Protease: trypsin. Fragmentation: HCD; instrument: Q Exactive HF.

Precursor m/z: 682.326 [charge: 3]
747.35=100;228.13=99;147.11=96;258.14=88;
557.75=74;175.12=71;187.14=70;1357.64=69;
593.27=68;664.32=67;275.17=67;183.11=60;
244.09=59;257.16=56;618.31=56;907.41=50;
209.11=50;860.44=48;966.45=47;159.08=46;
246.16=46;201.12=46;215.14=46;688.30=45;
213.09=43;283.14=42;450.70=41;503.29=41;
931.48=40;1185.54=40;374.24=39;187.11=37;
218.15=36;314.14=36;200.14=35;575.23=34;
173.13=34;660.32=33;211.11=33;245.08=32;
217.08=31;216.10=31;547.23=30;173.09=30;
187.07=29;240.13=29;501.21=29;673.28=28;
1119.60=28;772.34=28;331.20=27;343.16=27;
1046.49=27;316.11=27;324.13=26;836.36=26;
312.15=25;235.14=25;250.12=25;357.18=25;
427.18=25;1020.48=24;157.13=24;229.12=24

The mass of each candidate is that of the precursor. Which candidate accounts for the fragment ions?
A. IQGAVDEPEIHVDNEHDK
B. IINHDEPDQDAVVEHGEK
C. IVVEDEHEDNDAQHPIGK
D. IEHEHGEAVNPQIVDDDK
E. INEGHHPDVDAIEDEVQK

INEGHHPDVDAIEDEVQK, option E.

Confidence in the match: confident
Fragment matches:
147.11 y1
159.08 internal EG-CO
187.07 internal EG
200.14 a2
201.12 internal EV-CO
211.11 b2-NH3
213.09 internal PD
216.10 internal NE-CO
217.08 internal ED-CO
228.13 b2
229.12 internal EV
244.09 internal NE
245.08 internal ED
257.16 y2-H2O
258.14 y2-NH3
275.17 y2
312.15 internal PDV
324.13 internal EGH
357.18 b3
374.24 y3
427.18 internal PDVD
450.70 b8++
503.29 y4
557.75 b10++
593.27 b11++
618.31 y5
747.35 y6
836.36 b15++
860.44 y7
931.48 y8
966.45 y17++
1046.49 y9
1185.54 b11
1357.64 y12